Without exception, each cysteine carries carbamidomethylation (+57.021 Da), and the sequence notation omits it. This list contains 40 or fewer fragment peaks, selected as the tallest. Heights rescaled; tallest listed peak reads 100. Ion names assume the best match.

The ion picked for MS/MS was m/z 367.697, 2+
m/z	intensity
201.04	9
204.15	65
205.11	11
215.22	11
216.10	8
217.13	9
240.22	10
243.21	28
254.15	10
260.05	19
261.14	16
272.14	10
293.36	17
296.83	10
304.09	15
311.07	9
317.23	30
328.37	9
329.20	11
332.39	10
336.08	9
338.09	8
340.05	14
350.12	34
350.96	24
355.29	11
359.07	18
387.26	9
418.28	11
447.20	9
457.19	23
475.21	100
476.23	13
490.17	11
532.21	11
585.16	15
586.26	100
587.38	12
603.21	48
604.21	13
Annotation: y2+ = 204.15 | y5+ = 475.21 | y6+ = 603.21 | b2+ = 260.05 | b2-NH3+ = 243.21 | y3+ or b3+ = 317.23 | y4+ or b4+ = 418.28 | y5+ M+1 = 476.23 | y6+ M+1 = 604.21
Best match: MQGTLGK 99%
Molecular formula: C30H55N9O10S
Theoretical neutral mass: 733.3793 Da
Share of listed intensity explained: 41%
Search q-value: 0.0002
Source protein: Uncharacterized protein YxaI (yxaI, P42108)
Residues the ladder does not order: G3-L5, G6-K7

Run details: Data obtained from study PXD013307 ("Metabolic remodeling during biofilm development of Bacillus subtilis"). This one is from Bacillus subtilis subsp. subtilis NCIB 3610 = ATCC 6051 = DSM 10. Sample conditions: strain: NCIB 3610; material: pellicle biofilm cells; time: 28 h. Digestion enzyme: trypsin. MS2 fragmentation method: HCD. Expect fragment mass errors of up to 0.5 m/z.